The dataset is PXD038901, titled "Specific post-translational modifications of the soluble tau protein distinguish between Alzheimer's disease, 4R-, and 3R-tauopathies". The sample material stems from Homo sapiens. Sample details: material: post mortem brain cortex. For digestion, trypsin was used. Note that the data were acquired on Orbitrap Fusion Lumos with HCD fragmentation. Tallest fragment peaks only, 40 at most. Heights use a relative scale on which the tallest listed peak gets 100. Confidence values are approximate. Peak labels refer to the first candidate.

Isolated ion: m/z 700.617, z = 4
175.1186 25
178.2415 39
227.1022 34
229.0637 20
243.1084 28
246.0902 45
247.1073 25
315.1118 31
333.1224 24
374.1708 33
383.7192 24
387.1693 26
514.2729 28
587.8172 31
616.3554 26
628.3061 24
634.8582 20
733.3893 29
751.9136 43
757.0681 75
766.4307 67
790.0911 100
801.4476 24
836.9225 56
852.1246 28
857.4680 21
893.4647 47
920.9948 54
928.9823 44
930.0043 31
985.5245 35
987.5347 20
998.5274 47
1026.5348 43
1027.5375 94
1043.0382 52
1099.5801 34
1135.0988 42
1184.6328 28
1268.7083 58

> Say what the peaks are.
- 175.1186: y1
- 766.4307: y6
- 383.7192: y6++
- 836.9225: y14++
- 893.4647: y15++
- 928.9823: y16++
- 985.5245: y17++
- 1043.0382: y18++
- 1099.5801: y19++
- 733.3893: y19+++
- 1135.0988: y20++
- 757.0681: y20+++
- 1184.6328: y21++
- 790.0911: y21+++
- 852.1246: y23+++
- 246.0902: b2
- 333.1224: b3
- 229.0637: b2-NH3
- 315.1118: b3-H2O

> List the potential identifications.
MNSVVALDLAISKETDAFQPHKQTR (firm, 99%)

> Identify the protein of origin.
Nidogen-1 (NID1, P14543), residues 1170 to 1194.

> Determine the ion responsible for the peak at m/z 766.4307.
For m/z 766.4307, the assignment is y6: the last 6 residues (PHKQTR), charge 1+.

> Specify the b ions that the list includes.
b2 and b3.

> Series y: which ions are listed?
y1, y6, y14, y15, y16, y17, y18, y19, y20, y21 and y23.